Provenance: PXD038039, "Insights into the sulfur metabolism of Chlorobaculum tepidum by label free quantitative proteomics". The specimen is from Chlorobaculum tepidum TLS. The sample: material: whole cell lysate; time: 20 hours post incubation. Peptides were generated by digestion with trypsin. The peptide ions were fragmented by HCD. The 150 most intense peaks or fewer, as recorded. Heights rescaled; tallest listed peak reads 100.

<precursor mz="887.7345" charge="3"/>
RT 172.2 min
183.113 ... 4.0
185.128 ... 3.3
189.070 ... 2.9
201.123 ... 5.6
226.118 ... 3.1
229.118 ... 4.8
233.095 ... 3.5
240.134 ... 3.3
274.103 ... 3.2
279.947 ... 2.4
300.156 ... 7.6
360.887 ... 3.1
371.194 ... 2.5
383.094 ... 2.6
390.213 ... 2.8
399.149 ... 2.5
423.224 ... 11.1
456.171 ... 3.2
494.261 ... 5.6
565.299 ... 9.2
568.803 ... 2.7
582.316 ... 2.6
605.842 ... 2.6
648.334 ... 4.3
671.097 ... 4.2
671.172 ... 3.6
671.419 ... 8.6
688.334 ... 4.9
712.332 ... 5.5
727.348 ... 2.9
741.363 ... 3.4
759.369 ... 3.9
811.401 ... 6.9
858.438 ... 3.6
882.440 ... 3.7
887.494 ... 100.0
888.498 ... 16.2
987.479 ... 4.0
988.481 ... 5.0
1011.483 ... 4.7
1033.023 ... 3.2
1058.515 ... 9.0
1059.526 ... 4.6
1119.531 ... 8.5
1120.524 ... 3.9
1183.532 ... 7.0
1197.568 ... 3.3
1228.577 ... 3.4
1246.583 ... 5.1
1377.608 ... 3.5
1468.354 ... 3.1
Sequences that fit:
  AIDAMKEVEAMGMTGDEAVM(+15.99)AAFEK, near certain, 99%
Formula: C111H181N27O40S4
Calculated monoisotopic mass: 2660.1842 Da
Error: -0.9 ppm
Share of listed intensity explained: 43%
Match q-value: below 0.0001
Protein: Glutamate synthase [NADPH] large chain (gltB, Q8KFC6)
Protein's organism: Chlorobaculum tepidum
Peak annotations: b(2) at 185.128, int(MG) at 189.070, int(ID-CO) at 201.123, int(ID) at 229.118, int(MT) at 233.095, int(TGD) at 274.103, b(3) at 300.156, b(4) at 371.194, y(3) at 423.224, y(4) at 494.261, y(5) at 565.299, y(6)-CH4SO at 648.334, y(6) at 712.332, b(7)-H2O at 741.363, b(7) at 759.369, y(7) at 811.401, b(8) at 858.438, y(8) at 882.440, b(9) at 987.479, y(9) at 1011.483, b(10) at 1058.515, b(10) isotope at 1059.526, y(11)-CH4SO at 1119.531, y(11)-CH4SO isotope at 1120.524, y(11) at 1183.532, b(12)-H2O at 1228.577, b(12) at 1246.583, b(13) at 1377.608